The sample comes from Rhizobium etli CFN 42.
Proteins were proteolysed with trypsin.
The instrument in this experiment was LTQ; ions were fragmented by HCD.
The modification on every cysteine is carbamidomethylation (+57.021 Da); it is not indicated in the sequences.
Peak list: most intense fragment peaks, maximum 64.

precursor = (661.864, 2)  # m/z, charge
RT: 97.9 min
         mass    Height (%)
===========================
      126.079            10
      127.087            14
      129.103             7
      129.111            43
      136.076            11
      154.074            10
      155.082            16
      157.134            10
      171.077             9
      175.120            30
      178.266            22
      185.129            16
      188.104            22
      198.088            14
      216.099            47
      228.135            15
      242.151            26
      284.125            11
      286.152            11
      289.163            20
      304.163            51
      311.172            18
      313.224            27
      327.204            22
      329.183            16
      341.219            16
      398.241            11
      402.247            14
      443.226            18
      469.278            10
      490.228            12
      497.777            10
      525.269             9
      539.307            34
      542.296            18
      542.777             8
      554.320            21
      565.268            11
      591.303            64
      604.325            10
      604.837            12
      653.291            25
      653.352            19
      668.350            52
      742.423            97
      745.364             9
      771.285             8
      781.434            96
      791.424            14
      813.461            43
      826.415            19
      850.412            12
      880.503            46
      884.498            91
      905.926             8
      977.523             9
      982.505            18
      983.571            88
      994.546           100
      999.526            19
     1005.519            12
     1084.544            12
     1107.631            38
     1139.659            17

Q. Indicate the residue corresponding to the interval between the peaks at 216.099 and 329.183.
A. The residue matching the gap of 113.084 is leucine or isoleucine (L/I), residue mass 113.084.

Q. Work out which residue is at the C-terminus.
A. Arginine, R.

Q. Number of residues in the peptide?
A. Number of residues: 12.

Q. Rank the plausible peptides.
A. NTLNVIEHLGGR (0.99)

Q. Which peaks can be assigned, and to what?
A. y1+ (175.120); a2+ (188.104); b2-H2O+ (198.088); b2+ (216.099); LN internal (228.135); y3+ (289.163); b3-H2O+ (311.172); LNV internal (327.204); b3+ (329.183); y4+ (402.247); b4+ (443.226); y9++ (497.777); b5-NH3+ (525.269); y5+ (539.307); b5+ (542.296); y10++ (554.320); y11++ (604.837); precursor-NH3++ (653.352); y6+ (668.350); y7+ (781.434); y8+ (880.503); y9-NH3+ (977.523); y9+ (994.546); y10+ (1107.631)

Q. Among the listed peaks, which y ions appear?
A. y1, y3, y4, y5, y6, y7, y8, y9, y10 and y11.